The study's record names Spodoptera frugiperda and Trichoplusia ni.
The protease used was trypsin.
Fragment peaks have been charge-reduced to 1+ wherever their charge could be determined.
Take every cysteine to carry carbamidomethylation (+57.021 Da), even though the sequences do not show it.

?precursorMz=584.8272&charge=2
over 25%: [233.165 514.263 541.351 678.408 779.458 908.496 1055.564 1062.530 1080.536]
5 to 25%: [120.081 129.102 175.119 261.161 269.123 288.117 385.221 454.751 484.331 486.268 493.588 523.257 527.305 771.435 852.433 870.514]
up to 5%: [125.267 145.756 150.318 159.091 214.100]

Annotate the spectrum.
- 120.081: imm F
- 175.119: y1
- 233.165: a2
- 261.161: b2
- 454.751: y8^2
- 484.331: y4
- 541.351: y5
- 678.408: y6
- 779.458: y7
- 908.496: y8
- 1055.564: y9

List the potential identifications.
LFETHGPIVR (0.99)

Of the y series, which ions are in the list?
y1, y4, y5, y6, y7, y8 and y9.

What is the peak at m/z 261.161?
m/z 261.161, ion b2, the first 2 residues (LF), charge 1+.

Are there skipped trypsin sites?
No.

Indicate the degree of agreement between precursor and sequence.
The error is -0.2 ppm, given a calculated m/z of 584.8273.